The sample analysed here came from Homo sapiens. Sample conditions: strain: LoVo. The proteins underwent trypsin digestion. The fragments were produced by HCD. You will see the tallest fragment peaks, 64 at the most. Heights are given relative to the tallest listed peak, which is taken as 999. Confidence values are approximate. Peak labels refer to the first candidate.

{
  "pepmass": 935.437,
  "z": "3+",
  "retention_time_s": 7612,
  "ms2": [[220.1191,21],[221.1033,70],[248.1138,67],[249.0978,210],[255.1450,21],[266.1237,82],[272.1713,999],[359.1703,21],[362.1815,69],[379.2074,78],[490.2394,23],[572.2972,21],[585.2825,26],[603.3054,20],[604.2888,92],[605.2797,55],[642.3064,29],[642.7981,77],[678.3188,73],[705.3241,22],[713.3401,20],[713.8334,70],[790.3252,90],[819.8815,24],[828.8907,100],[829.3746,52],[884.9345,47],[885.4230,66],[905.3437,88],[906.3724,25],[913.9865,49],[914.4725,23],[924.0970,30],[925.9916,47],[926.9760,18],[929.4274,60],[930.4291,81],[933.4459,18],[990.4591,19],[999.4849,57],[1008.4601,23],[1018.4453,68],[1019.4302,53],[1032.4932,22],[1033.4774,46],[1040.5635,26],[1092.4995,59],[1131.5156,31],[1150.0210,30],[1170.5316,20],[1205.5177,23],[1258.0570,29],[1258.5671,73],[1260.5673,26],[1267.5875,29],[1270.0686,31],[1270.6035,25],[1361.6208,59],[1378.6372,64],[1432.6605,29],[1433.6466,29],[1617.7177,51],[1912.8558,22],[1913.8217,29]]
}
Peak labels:
272.1713,y2 +PR
790.3252,y6
905.3437,y7 +D
1018.4453,y8 +L
1131.5156,y9 +L
1260.5673,y10 +E
1361.6208,y11 +T
1432.6605,y12 +A
1617.7177,y14 +NA
1008.4601,y17++ +NFH
1092.4995,y19++ +PA
1270.0686,y22++ +LQN
266.1237,b2 +QH
379.2074,b3 +L
255.1450,y2-NH3
248.1138,b2-H2O
249.0978,b2-NH3
362.1815,b3-NH3
490.2394,b4-NH3
603.3054,b5-H2O
604.2888,b5-NH3
885.4230,b8-H2O
1032.4932,b9-H2O
1033.4774,b9-NH3
1170.5316,b10-NH3
585.2825,b10-H2O++
642.3064,b11-H2O++
642.7981,b11-NH3++
678.3188,b12-NH3++
713.3401,b13-H2O++
713.8334,b13-NH3++
828.8907,b15-NH3++
884.9345,b16-H2O++
999.4849,b18-NH3++
1258.0570,b22-H2O++
1258.5671,b22-NH3++
929.4274,precursor-H2O+++
Match: QHLQNPANFHNAATELLDWC(+57.02)GDPR
Posterior probability: 99%
Mods: carbamidomethylation on C20 | Formula: C121H178N38O38S | Calculated mass: 2803.2885 Da | Share of listed intensity explained: 77% | Bonds covered: 13 of 23 | From protein: Zinc finger MIZ domain-containing protein 1 (ZMIZ1, Q9ULJ6) | Precursor neutral mass: 2803.289 Da | Order not shown by the fragments: Q1-H2, Q4-N5, P6-A7, N8-H10, N11-A12, W19-D22, P23-R24